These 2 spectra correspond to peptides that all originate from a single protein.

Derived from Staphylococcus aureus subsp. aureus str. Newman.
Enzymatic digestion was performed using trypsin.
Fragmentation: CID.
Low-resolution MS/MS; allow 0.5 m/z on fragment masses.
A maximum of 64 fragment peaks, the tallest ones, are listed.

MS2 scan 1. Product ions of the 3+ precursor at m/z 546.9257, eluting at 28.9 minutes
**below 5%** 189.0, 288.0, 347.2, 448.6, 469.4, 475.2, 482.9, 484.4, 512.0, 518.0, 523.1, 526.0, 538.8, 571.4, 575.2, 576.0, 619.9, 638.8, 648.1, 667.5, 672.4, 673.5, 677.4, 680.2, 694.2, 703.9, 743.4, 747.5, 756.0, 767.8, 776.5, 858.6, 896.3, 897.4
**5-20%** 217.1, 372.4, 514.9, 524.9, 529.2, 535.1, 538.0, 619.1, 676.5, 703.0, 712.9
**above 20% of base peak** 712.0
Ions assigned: 571.4 (y5), 672.4 (y6), 372.4 (y7 2+), 619.1 (y11 2+), 676.5 (y12 2+), 712.0 (y13 2+), 776.5 (y14 2+), 896.3 (b8), 189.0 (a2), 703.0 (y13-H2O 2+ or b13 2+), 673.5 (y6 isotope), 897.4 (b8 isotope)
Ranked matches:
  SEADSYKDATSHLSK 99%

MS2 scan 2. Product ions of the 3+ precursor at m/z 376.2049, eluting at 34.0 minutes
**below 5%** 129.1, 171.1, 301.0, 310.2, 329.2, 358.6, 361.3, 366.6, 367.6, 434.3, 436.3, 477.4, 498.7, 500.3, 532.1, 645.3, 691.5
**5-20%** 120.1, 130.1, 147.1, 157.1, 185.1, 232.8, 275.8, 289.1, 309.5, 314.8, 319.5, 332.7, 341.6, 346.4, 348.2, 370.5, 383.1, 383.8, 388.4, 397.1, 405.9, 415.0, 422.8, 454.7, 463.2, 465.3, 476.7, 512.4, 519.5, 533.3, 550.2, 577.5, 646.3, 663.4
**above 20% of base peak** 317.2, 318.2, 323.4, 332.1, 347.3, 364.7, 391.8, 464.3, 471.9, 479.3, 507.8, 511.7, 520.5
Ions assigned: 147.1 (y1), 317.2 (y3), 464.3 (y4), 232.8 (y4 2+), 577.5 (y5), 289.1 (y5 2+), 691.5 (y6), 346.4 (y6 2+), 471.9 (y8 2+), 520.5 (y9 2+), 347.3 (y9 3+), 185.1 (b2), 436.3 (b4), 550.2 (b5), 663.4 (b6), 332.1 (b6 2+), 405.9 (b7 2+), 323.4 (b6-H2O 2+), 157.1 (a2), 120.1 (F immonium), 465.3 (y4 isotope)
Ranked matches:
  SPNHNLFGIK 99%

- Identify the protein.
  N-acetylmuramoyl-L-alanine amidase domain protein (NWMN_2543, A0A0H3KJ61).

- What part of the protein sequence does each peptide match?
  SPNHNLFGIK (363-372), SEADSYKDATSHLSK (433-447).

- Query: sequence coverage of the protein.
  Sequence coverage is 4% (25 of 619 residues).